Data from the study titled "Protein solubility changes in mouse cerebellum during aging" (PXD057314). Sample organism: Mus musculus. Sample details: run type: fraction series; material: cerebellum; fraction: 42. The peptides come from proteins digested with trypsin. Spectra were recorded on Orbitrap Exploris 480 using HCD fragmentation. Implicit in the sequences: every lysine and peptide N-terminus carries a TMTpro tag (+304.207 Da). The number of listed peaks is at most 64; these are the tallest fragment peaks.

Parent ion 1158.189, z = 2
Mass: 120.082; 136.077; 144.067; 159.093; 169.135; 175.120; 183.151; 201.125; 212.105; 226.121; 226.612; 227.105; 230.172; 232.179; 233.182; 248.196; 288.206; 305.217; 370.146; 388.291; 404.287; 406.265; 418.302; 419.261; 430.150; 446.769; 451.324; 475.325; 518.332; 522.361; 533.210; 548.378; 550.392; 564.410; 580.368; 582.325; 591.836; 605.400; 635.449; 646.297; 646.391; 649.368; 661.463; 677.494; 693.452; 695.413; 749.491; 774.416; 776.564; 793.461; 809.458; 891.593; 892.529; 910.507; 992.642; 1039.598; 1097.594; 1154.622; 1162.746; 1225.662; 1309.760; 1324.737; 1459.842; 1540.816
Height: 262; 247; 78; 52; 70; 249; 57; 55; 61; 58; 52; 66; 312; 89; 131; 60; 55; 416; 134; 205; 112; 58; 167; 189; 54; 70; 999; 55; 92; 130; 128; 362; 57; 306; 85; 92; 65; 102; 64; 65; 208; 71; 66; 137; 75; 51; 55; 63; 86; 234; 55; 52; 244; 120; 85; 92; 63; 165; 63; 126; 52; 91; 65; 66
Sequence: NYLNTLSTALNILEK, high, 99%
Modified residues: only the fixed ones; Intensity explained: 28%; Backbone bonds with an ion: 8 of 14; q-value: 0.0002; Organism: Mus musculus; Measured neutral mass: 2314.363 Da
Interpreted peaks: 451.324 y1 | 305.217 cleaved tag | 136.077 imm Y | 419.261 b1 | 910.507 b5 | 582.325 b2 | 580.368 y2 | 693.452 y3 | 809.458 b4 | 695.413 b3